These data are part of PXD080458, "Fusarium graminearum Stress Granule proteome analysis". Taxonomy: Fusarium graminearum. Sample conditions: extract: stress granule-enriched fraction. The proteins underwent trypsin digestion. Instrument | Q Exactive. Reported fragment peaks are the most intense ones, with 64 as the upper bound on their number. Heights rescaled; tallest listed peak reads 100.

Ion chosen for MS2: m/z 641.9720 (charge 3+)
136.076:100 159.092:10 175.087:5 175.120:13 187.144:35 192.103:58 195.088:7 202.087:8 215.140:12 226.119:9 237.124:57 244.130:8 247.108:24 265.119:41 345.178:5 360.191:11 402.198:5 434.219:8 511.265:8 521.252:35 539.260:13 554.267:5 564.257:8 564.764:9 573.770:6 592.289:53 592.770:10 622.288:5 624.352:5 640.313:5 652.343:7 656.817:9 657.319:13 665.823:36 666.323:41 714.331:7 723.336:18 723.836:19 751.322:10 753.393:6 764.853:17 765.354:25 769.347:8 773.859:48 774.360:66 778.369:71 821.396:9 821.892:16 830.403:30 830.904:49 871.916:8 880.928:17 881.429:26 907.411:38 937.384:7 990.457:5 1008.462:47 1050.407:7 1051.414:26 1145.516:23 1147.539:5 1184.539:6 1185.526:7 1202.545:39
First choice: YTITDKGHTEWASC(cam)VR
Probability correct: 99%
PTMs: carbamidomethylation on C14; Precursor mass error: -0.2 ppm; Matched intensity: 84%; From protein: Uncharacterized protein (FUG_LOCUS179154, A0A2H3H159); Location: 140-155; Residues whose order the peaks leave open: C14-V15
Fragment assignments: 136.076: immonium Y, 778.369: y6, 774.360: y13^2 isotope, 237.124: a2, 592.289: y5, 830.904: y14^2 isotope, 773.859: y13^2, 1008.462: y8, 666.323: y11^2 isotope, 265.119: b2, 1202.545: y10, 907.411: y7, 665.823: y11^2, 187.144: internal-TI-CO, 521.252: y4, 830.403: y14^2, 881.429: y15^2 isotope, 765.354: y13-NH3^2, 247.108: b2-H2O, 1145.516: y9, 723.836: y12^2 isotope, 723.336: y12^2, 764.853: y13-H2O^2, 880.928: y15^2, 821.892: y14-NH3^2, 175.120: y1, 657.319: y11-H2O^2 isotope, 215.140: internal-TI, 360.191: b3-H2O, 159.092: immonium W, 592.770: y10-H2O^2, 821.396: y14-H2O^2, 656.817: y11-H2O^2, 244.130: internal-DK, 871.916: y15-H2O^2, 564.257: y9-H2O^2, 434.219: y3, 714.331: y12-H2O^2, 195.088: internal-GH, 1185.526: y10-NH3, 1184.539: y10-H2O, 402.198: internal-TDKG, 345.178: internal-TDK, 990.457: y8-H2O